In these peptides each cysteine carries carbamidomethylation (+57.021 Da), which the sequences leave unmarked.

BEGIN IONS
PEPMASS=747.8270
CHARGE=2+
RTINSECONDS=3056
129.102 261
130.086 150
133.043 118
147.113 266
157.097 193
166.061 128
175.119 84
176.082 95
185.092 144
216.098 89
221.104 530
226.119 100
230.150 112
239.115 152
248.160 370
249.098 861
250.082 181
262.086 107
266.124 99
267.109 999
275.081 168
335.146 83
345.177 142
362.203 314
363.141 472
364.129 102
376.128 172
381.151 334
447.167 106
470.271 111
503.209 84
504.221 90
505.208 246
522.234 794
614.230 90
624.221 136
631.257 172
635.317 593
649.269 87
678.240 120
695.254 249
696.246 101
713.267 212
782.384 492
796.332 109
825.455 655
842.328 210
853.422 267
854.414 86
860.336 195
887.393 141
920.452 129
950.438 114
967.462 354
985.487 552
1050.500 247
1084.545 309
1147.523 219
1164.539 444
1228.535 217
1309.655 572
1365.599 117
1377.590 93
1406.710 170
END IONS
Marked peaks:
129.102: y1-H2O
130.086: y1-NH3
133.043: Imm-C(cam)
147.113: y1
216.098: int NT
230.150: y2-H2O
239.115: a2
248.160: y2
249.098: b2-H2O
262.086: int NM[Oxidation]
267.109: b2
275.081: int CN
345.177: y3-NH3
362.203: y3
363.141: b3-H2O
364.129: b3-NH3
376.128: int NM[Oxidation]N
381.151: b3
447.167: int NM[Oxidation]NA
504.221: y4-H2O
505.208: y4-NH3
522.234: y4
624.221: b5-H2O
635.317: y5
649.269: b6-CH4SO
695.254: b6-H2O
696.246: b6-NH3
713.267: b6
782.384: y6
796.332: b7-CH4SO
842.328: b7-H2O
853.422: y7
860.336: b7
950.438: y8-NH3
967.462: y8
1050.500: y9-CH4SO
1164.539: y10-CH4SO
1228.535: y10
1365.599: y11
ID: EHNM[Oxidation]NAFLCNTK
Assignment confidence: 99%
Modifications: oxidation on M4
Calculated monoisotopic mass: 1493.6391 Da
Mass error: +0.2 ppm
Intensity explained: 67%
Bonds covered: 11 of 11
Order not fixed by the main ion series: none

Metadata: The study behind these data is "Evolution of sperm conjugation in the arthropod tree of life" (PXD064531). Sample details: organism: Cuerna striata; material: spermatostyles (pooled from several males); extract: SDS-PAGE gel slice, in-gel tryptic digest; fraction: gel slice 2. Protein cleavage by trypsin. Instrument for these spectra: Orbitrap Fusion Lumos.